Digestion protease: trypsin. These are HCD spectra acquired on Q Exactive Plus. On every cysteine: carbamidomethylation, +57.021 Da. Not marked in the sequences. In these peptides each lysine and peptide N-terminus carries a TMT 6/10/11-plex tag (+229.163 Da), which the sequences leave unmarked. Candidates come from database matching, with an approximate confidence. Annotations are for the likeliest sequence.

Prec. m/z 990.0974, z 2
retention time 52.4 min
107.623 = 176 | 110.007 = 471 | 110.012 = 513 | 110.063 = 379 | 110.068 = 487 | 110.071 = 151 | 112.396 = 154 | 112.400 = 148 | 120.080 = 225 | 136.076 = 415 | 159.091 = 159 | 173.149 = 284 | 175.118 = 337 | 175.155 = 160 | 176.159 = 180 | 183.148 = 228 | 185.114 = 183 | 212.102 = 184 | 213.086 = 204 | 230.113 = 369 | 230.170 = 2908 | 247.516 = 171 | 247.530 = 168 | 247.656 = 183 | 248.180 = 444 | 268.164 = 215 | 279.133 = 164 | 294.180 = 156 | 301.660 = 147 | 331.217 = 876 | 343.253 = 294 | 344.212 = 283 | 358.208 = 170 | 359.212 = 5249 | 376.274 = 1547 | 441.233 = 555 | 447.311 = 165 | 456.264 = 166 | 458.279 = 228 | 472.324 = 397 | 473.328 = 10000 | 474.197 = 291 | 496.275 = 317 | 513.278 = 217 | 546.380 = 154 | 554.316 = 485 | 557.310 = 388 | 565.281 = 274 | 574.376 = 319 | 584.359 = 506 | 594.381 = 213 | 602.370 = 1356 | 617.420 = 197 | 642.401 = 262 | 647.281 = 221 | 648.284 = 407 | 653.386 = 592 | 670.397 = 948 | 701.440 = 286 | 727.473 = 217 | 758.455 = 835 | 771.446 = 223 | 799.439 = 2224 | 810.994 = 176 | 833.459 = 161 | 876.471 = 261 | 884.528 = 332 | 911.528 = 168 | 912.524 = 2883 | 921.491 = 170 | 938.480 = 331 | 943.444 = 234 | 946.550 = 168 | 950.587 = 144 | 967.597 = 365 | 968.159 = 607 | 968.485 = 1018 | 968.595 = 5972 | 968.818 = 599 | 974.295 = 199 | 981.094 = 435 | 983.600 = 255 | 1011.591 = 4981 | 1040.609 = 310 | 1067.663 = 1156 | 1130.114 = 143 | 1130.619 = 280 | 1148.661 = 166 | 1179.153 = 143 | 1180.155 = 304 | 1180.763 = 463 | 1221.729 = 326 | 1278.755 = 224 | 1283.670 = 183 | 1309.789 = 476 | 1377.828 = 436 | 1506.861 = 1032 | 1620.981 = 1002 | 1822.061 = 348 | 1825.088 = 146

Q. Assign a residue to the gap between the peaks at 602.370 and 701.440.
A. The observed gap, 99.070, agrees with the residue mass of valine (V), 99.068.

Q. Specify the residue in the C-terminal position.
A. K, lysine.

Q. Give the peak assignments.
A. 473.328 -> y2, 968.595 -> y7, 359.212 -> b1, 1011.591 -> b7, 230.170 -> cleaved tag, 912.524 -> b6, 799.439 -> b5, 376.274 -> y1, 602.370 -> y3, 1067.663 -> y8, 1506.861 -> b12, 1620.981 -> y13, 670.397 -> b4, 331.217 -> a1, 758.455 -> y5, 653.386 -> internal PTLEIV, 441.233 -> internal PTLE, 584.359 -> y3-H2O, 554.316 -> internal PTLEI, 1309.789 -> y10, 1180.763 -> y9, 1377.828 -> b11, 981.094 -> prec-H2O++, 557.310 -> b3, 884.528 -> a6, 1221.729 -> b9, 496.275 -> internal PLGVE, 701.440 -> y4, 642.401 -> a4, 983.600 -> a7, 1278.755 -> b10, 771.446 -> a5, 268.164 -> internal PLG, 810.994 -> y13++, 456.264 -> b2, 950.587 -> y7-H2O

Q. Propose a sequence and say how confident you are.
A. EPTLEIVPLGVEPK, very high

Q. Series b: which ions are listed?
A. b1, b2, b3, b4, b5, b6, b7, b9, b10, b11 and b12.

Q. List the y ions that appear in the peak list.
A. y1, y2, y3, y4, y5, y7, y8, y9, y10 and y13.

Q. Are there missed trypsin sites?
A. None were missed.

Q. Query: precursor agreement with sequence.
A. The deviation from the calculated m/z of 990.0951 is +2.3 ppm.